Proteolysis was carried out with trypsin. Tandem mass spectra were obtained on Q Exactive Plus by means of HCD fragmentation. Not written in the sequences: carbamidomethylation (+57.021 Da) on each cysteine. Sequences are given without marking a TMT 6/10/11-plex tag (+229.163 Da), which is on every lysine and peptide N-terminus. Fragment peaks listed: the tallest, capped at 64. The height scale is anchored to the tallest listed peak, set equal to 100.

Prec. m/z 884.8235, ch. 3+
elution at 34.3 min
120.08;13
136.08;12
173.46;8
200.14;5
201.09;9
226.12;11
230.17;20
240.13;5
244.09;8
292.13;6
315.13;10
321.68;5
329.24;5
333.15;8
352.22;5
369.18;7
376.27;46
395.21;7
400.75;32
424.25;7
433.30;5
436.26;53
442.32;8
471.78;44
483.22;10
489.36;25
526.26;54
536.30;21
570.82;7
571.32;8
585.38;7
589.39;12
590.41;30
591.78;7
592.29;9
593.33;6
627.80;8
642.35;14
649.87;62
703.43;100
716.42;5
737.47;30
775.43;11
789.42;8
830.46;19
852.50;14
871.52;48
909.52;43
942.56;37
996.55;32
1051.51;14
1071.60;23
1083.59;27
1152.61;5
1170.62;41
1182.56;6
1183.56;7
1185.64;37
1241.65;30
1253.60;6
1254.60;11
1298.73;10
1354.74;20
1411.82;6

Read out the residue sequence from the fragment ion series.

Converting the precursor at m/z 884.8235 (3+) to neutral mass gives 2651.449 Da.

y ions, from the C-terminus, starting at water plus a proton (19.018):
y1 376.27: +357.25 = K(+229.16)
y2 489.36: +113.09 = L/I
y3 590.41: +101.05 = T
y4 737.47: +147.06 = F
y5 852.50: +115.03 = D
y6 909.52: +57.02 = G
y7 996.55: +87.03 = S
y8 1083.59: +87.04 = S
y9 1170.62: +87.03 = S
y10 1241.65: +71.03 = A
y11 1354.74: +113.09 = L/I
Interval from the last y ion to the full peptide (MH+): 1297.72 = an unresolved gap

The b ladder begins at 1.007 (a proton) and is read from the N-terminus:
b1 329.24: +328.23 = V with the terminal +229.16
b2 442.32: +113.08 = L/I
b3 589.39: +147.07 = F
b4 703.43: +114.04 = N
b6 871.52: +168.09 = a gap, perhaps A + P
b7 942.56: +71.04 = A
b8 1071.60: +129.04 = E
b9 1185.64: +114.04 = N
b10 1298.73: +113.09 = L/I
b11 1411.82: +113.09 = L/I

From these steps alone: VLFN[168.09 Da]AENLLASSSGDFTLK. Any L could be I.

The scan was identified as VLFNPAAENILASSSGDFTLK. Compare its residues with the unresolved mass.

The gap of 168.09 is PA, calculated 168.090.
Total: 2651.458 Da calculated, 2651.449 Da from the precursor.

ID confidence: 0.99
Peak assignments: 120.08 [imm. F]; 201.09 [internal AE]; 230.17 [cleaved tag]; 240.13 [internal PAA]; 244.09 [internal EN]; 315.13 [internal AEN]; 329.24 [b1]; 369.18 [internal PAAE]; 376.27 [y1]; 442.32 [b2]; 483.22 [internal PAAEN]; 489.36 [y2]; 589.39 [b3]; 590.41 [y3]; 703.43 [b4]; 737.47 [y4]; 852.50 [y5]; 871.52 [b6]; 909.52 [y6]; 942.56 [b7]; 996.55 [y7]; 1071.60 [b8]; 1083.59 [y8]; 1152.61 [y9-H2O]; 1170.62 [y9]; 1185.64 [b9]; 1241.65 [y10]; 1298.73 [b10]; 1354.74 [y11]; 1411.82 [b11]